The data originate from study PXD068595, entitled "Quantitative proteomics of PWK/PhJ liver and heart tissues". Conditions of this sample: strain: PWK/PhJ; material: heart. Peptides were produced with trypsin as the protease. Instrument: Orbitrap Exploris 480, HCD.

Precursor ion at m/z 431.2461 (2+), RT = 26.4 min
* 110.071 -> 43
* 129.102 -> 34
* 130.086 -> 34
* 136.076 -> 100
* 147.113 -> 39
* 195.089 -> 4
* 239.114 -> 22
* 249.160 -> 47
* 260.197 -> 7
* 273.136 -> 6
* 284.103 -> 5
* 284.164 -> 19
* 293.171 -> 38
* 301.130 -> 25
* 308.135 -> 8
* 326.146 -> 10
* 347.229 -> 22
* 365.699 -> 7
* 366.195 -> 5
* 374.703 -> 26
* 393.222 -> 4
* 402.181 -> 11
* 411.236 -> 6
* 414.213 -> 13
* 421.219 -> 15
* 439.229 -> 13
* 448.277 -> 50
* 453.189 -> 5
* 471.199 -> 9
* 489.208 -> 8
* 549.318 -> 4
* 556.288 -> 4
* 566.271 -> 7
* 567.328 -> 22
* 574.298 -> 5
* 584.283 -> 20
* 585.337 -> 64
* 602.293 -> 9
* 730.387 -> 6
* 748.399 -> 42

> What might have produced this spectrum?
IYHTSIK
Confidence in the match: 99%

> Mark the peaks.
110.071,H immonium
129.102,y1-H2O
130.086,y1-NH3
136.076,Y immonium
147.113,y1
239.114,HT internal
249.160,a2
260.197,y2
273.136,YH-CO internal
284.164,y5-H2O²⁺
293.171,y5²⁺
301.130,YH internal
308.135,HTS-H2O internal
326.146,HTS internal
347.229,y3
365.699,y6-H2O²⁺
374.703,y6²⁺
414.213,b3
439.229,HTSI internal
448.277,y4
489.208,YHTS internal
567.328,y5-H2O
574.298,a5
584.283,b5-H2O
585.337,y5
602.293,b5
730.387,y6-H2O
748.399,y6

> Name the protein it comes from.
Sarcalumenin (Srl, Q7TQ48), residues 62 to 68.

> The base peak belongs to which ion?
For m/z 136.076, the assignment is Y immonium: the immonium ion of tyrosine.

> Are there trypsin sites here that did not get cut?
It has none.

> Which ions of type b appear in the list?
b3 and b5.